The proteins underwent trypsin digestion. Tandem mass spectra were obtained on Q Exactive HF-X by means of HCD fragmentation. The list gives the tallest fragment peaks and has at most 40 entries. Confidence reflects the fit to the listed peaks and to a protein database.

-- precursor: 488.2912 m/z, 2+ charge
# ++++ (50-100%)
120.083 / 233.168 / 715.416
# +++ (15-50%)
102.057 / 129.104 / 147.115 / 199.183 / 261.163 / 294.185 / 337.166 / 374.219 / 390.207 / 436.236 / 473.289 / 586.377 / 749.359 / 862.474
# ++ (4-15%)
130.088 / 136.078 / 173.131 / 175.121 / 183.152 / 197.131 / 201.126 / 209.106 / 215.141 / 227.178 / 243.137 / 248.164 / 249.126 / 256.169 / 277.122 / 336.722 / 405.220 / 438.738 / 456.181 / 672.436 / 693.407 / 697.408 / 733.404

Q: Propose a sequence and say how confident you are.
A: LFEIVAQR (confidence 99%)

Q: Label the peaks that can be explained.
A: 175.121 -> y1, 374.219 -> y3, 473.289 -> y4, 586.377 -> y5, 715.416 -> y6, 261.163 -> b2, 390.207 -> b3, 697.408 -> y6-18, 233.168 -> a2, 215.141 -> int EI-28, 243.137 -> int EI, 249.126 -> int FE-28, 277.122 -> int FE, 102.057 -> immonium E, 120.083 -> immonium F

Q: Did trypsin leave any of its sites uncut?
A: No site was missed.

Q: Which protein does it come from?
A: Peptide chain release factor 3 (prfC, A0AB35FXF5, Leuconostoc gelidum), residues 124 to 131; the same sequence is also encoded elsewhere (other genes: 1).